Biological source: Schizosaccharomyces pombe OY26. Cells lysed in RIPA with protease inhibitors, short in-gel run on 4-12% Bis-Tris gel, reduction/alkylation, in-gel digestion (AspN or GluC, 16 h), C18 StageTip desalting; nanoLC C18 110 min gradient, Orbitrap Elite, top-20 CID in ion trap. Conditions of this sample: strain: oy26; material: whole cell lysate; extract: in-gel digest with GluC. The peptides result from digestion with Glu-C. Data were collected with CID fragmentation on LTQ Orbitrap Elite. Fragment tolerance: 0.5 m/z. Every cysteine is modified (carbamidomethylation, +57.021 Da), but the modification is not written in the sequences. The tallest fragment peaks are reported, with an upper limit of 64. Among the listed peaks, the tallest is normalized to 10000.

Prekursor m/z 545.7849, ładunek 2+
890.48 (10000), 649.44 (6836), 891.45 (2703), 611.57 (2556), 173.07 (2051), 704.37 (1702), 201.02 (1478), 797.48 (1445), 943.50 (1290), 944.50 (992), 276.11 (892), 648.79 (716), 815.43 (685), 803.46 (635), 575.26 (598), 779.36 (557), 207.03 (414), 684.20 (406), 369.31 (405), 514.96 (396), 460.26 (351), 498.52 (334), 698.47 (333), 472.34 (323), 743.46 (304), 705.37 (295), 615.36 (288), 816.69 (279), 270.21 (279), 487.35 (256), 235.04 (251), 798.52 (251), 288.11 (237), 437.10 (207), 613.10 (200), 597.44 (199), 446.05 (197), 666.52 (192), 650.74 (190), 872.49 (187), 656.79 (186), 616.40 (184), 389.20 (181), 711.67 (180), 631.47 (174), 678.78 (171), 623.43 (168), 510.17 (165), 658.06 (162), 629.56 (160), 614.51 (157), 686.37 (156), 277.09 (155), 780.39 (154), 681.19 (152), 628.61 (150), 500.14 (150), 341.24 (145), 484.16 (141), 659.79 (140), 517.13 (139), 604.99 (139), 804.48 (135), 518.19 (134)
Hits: {"TVSVEDALKE": "high"}
Chemical formula: C46H79N11O19; Mass error: -0.1 ppm; Intensity explained: 58%; Bonds covered: 7 of 9; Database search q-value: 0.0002; Taxon: Schizosaccharomyces pombe; Residues the ladder does not order: T1-V2, A7-L8
Fragment ions:
- y8, 890.48
- y8 M+1, 891.45
- a2, 173.07
- y6, 704.37
- b2, 201.02
- b8-H2O, 797.48
- b9, 943.50
- b9 M+1, 944.50
- y2, 276.11
- b8, 815.43
- y7, 803.46
- y5, 575.26
- b4-H2O, 369.31
- y4, 460.26
- y6 M+1, 705.37
- b3-H2O, 270.21
- b8-H2O M+1, 798.52
- b3, 288.11
- y7 M+1, 804.48